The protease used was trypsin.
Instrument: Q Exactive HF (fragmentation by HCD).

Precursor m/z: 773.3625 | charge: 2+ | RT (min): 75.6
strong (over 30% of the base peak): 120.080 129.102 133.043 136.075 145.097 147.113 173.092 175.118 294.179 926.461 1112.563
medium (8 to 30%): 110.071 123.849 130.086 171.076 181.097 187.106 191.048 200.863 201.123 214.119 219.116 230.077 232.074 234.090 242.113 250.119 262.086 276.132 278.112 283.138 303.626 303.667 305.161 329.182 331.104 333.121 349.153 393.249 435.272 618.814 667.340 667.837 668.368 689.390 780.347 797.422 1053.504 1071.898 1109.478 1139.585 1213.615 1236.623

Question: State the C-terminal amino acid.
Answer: K, that is, lysine.

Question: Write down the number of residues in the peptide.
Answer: It contains 13 residues.

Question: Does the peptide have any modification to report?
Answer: Yes - carbamidomethylation on C3.

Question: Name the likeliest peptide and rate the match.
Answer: TAC(cam)TSVEEFQVFK
Confidence: 99%
Other contenders: none

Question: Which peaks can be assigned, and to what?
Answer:
120.080: Imm-F
129.102: y1-H2O
130.086: y1-NH3
133.043: Imm-C(cam)
145.097: a2
147.113: y1
173.092: b2
294.179: y2
333.121: b3
393.249: y3
668.368: y5
797.422: y6
926.461: y7
1112.563: y9
1213.615: y10

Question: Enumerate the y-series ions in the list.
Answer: y1, y2, y3, y5, y6, y7, y9 and y10.